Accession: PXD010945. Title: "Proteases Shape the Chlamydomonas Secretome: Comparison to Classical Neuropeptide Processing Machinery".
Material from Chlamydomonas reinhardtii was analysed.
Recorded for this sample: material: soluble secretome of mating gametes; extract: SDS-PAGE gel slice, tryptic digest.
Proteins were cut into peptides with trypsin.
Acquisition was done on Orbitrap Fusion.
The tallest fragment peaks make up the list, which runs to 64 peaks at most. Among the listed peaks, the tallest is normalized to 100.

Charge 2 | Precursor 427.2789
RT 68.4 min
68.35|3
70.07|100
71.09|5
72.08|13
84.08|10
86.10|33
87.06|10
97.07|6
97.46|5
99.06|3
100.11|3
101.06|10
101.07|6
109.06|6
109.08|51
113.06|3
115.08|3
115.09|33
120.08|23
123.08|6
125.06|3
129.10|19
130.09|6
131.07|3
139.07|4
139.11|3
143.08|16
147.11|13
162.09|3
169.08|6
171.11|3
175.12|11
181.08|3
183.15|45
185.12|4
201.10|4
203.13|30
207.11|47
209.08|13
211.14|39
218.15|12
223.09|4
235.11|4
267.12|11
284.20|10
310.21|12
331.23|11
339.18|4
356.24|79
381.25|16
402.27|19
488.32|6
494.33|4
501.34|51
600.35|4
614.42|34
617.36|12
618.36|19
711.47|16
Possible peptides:
1) AAPLVALAK [0.99]
Calculated mass: 852.5433 Da | Precursor error: -0.0 ppm | Share of listed intensity explained: 63% | Source protein: Uncharacterized protein (CHLRE_12g484200v5, A8JHU6) | Location: 330-338 | Order not shown by the fragments: none
Fragment assignments: {"147.11": "y1", "218.15": "y2", "331.23": "y3", "402.27": "y4", "501.34": "y5", "614.42": "y6", "711.47": "y7", "356.24": "y7++", "143.08": "b2", "129.10": "y1-H2O", "130.09": "y1-NH3", "115.09": "a2", "171.11": "internal VA", "183.15": "internal PL-CO", "211.14": "internal PL", "284.20": "internal LVA", "310.21": "internal PLV", "381.25": "internal APLV", "494.33": "internal PLVAL", "70.07": "P immonium", "72.08": "V immonium", "84.08": "K-NH3 immonium", "86.10": "L/I immonium"}